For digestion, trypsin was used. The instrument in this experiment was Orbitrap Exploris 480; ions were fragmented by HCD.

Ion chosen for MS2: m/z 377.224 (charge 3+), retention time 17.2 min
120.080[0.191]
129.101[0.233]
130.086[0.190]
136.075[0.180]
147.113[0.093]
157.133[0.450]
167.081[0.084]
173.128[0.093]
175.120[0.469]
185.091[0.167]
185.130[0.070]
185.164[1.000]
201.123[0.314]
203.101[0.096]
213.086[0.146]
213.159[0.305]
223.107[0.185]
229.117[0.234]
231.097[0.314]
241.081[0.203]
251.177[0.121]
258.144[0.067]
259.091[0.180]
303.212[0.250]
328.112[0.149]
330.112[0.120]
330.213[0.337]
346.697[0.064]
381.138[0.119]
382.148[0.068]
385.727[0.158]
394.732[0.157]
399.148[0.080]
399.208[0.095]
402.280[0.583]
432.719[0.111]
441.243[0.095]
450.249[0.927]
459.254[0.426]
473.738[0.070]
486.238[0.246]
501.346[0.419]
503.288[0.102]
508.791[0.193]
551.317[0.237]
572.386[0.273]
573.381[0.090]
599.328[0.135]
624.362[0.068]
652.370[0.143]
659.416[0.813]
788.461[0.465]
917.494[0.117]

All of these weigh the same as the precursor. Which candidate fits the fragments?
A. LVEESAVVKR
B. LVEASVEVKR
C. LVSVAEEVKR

A fits best. Matched b and y ion counts: 14 for A, 9 for B and 7 for C.

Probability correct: 99%
Labelled peaks: 175.120 -> y1+ +R; 303.212 -> y2+ +K; 402.280 -> y3+ +V; 501.346 -> y4+ +V; 251.177 -> y4++; 572.386 -> y5+ +A; 659.416 -> y6+ +S; 330.213 -> y6++; 788.461 -> y7+ +E; 394.732 -> y7++; 917.494 -> y8+ +E; 459.254 -> y8++; 508.791 -> y9++ +V; 213.159 -> b2+ +LV; 385.727 -> y7-H2O++; 450.249 -> y8-H2O++; 185.164 -> a2+; 201.123 -> int. VE-CO; 229.117 -> int. VE; 231.097 -> int. EE-CO; 241.081 -> int. EE-H2O; 258.144 -> int. SAV; 259.091 -> int. EE